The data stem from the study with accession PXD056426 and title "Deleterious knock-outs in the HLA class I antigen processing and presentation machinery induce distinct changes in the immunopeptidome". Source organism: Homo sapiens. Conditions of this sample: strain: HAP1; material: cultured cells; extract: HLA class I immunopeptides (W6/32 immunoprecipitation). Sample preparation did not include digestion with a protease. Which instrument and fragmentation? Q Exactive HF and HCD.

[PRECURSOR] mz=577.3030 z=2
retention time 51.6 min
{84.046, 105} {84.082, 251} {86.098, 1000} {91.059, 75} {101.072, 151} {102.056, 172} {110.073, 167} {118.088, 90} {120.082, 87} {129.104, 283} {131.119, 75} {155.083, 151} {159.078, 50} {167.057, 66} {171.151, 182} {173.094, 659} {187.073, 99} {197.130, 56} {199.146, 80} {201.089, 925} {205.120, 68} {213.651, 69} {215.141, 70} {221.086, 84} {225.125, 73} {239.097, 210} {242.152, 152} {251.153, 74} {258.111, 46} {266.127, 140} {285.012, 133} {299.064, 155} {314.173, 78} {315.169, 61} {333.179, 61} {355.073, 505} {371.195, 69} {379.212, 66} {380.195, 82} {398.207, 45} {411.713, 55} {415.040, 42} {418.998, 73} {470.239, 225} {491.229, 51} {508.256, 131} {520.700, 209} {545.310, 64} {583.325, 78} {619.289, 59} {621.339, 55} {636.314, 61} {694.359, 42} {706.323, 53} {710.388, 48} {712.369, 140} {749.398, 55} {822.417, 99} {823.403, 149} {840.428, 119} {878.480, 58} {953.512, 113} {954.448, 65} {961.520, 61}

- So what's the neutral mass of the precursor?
  Evaluating 2 × (m/z − 1.00728) gives 1152.591 Da.

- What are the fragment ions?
  m/z 118.088: y1 +V
m/z 205.120: y2 +S
m/z 333.179: y3 +Q
m/z 470.239: y4 +H
m/z 583.325: y5 +L
m/z 712.369: y6 +E
m/z 840.428: y7 +Q
m/z 953.512: y8 +I
m/z 201.089: b2 +AE
m/z 314.173: b3 +I
m/z 315.169: y3-H2O
m/z 694.359: y6-H2O
m/z 822.417: y7-H2O
m/z 823.403: y7-NH3
m/z 411.713: y7-H2O^2+
m/z 173.094: a2
m/z 242.152: internal IQ
m/z 251.153: internal LH
m/z 258.111: internal QE
m/z 266.127: internal HQ
m/z 371.195: internal EIQ
m/z 379.212: internal LHQ
m/z 380.195: internal ELH
m/z 508.256: internal QELH
m/z 84.046: imm(E-H2O)
m/z 86.098: imm(L/I)
m/z 101.072: imm(Q)
m/z 102.056: imm(E)
m/z 110.073: imm(H)

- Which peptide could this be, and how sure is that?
  - AEIQELHQSV (prob. 99%)

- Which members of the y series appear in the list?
  y1, y2, y3, y4, y5, y6, y7 and y8.

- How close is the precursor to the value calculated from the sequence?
  The expected m/z is 577.2960, making the error +12.1 ppm.